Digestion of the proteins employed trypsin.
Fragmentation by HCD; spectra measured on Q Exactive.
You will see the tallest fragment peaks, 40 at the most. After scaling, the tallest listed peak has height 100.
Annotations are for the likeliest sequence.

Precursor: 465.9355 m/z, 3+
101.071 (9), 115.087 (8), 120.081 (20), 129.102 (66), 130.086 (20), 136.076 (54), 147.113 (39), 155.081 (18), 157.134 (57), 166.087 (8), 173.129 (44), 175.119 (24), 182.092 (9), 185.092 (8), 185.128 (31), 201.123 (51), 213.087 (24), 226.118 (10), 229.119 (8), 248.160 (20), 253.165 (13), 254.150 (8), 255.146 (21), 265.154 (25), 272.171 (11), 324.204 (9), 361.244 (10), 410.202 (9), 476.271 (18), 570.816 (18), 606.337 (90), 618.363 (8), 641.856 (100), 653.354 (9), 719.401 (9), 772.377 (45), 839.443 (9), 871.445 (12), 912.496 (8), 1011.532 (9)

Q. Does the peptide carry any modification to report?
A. None.

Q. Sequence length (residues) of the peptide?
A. 14 residues.

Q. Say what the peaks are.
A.
ion	m/z
y1	175.119
y2	272.171
y8	772.377
y9	871.445
y11^2+	570.816
y12^2+	606.337
y13^2+	641.856
b2	185.128
y2-NH3	255.146
a2	157.134
internal PG	155.081
internal VPG	254.150

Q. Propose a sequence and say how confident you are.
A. IAALRVPGGASMPR
P(correct): 99%

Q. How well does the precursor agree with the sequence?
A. Against the calculated m/z of 465.9345, the error is +2.2 ppm.

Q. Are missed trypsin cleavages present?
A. 1 missed, following R5.

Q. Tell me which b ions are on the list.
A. b2.